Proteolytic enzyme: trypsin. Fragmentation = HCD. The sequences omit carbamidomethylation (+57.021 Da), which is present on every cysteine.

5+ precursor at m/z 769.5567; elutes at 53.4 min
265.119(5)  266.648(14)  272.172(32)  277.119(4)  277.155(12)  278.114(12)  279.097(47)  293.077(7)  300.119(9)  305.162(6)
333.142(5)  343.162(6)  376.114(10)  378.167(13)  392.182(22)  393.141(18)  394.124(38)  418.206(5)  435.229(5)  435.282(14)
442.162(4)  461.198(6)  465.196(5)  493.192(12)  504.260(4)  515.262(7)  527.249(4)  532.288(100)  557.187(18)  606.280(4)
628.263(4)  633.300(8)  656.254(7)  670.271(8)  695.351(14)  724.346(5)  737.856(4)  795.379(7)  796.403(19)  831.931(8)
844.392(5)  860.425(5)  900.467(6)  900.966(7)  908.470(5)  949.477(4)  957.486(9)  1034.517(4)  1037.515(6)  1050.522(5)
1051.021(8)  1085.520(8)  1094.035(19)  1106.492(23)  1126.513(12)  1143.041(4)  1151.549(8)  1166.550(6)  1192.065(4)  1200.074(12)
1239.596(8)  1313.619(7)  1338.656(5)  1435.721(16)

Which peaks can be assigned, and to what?
272.172 = y2 +PR | 532.288 = y4 +PY | 266.648 = y4^2 | 695.351 = y5 +Y | 796.403 = y6 +T | 1126.513 = y10 | 1239.596 = y11 +L | 1338.656 = y12 +V | 1435.721 = y13 +P | 831.931 = y15^2 +AR | 900.467 = y16^2 +H | 957.486 = y17^2 +N | 1050.522 = y19^2 +GE | 1094.035 = y20^2 +S | 1151.549 = y21^2 +D | 1200.074 = y22^2 +P | 277.155 = b2 +IY | 392.182 = b3 +D | 670.271 = b5 +YD | 418.206 = y3-17 | 515.262 = y4-17 | 1085.520 = y20-17^2 | 1143.041 = y21-17^2 | 265.119 = TY internal | 278.114 = YN internal | 279.097 = YD internal | 300.119 = PDS internal | 343.162 = NDL internal | 378.167 = YDV internal | 393.141 = YND internal | 394.124 = DYD internal | 442.162 = YDY internal | 493.192 = DYDV internal | 557.187 = YDYD internal | 900.966 = y16^2 isotope | 1051.021 = y19^2 isotope

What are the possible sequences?
IYDYDVYNDLGNPDSGENHARPVLGGSETYPYPR (high, 99%)

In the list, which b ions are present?
b2, b3 and b5.